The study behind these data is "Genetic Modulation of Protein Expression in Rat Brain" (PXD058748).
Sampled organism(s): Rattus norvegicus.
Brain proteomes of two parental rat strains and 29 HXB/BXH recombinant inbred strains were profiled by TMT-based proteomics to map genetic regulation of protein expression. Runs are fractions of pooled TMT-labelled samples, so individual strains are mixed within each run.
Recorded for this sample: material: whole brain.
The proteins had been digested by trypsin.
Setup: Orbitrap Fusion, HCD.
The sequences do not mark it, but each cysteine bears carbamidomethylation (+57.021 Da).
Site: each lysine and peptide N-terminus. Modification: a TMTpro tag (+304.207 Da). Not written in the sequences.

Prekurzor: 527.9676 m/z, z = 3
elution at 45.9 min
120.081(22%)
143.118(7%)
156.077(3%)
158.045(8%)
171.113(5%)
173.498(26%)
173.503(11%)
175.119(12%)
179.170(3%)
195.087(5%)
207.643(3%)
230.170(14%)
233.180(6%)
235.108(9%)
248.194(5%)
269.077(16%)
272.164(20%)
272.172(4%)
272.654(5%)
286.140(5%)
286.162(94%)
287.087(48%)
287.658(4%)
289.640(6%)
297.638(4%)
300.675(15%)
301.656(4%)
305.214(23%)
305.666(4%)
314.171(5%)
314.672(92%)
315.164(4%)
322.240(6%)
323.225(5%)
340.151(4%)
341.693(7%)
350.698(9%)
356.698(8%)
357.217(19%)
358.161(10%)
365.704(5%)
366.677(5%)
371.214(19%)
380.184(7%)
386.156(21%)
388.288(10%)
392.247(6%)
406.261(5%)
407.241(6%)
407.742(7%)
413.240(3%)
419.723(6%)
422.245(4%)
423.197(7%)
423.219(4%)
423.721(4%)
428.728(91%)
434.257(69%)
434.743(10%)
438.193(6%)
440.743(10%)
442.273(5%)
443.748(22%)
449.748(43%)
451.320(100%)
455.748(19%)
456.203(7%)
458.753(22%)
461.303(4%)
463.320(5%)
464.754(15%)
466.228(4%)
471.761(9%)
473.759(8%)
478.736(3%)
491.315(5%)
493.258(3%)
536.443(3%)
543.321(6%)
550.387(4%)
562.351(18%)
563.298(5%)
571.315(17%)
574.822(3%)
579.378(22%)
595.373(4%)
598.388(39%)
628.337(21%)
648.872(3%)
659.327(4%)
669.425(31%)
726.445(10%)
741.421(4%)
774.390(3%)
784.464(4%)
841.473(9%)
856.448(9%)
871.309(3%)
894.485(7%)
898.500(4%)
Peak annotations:
120.081: imm(F)
143.118: internal GL-CO
171.113: internal GL
195.087: internal HG
286.140: internal GLD
286.162: b2 2+
305.214: tag ion
305.666: b3-H2O 2+
314.672: b3 2+
371.214: b4 2+
406.261: a1
419.723: b5-H2O 2+
423.197: internal HGLD
428.728: b5 2+
434.257: b1
451.320: y1
493.258: b6-H2O 2+
543.321: a2
562.351: y2-NH3
571.315: b2
574.822: y7 2+
579.378: y2
628.337: b3
726.445: y3
741.421: b4
841.473: y4
856.448: b5
Putative peptide: EHGLDFQK [high, 99%]
Modified residues: only the fixed ones | Molecular formula: C59[13C]14H114N14[15N]4O20 | Precursor error: +0.1 ppm | Intensity explained: 49% | Protein match: Phosphomevalonate kinase (Pmvk, F7FJH6) | Location: 54-61 | Organism: Rattus norvegicus | Residues the ladder does not order: none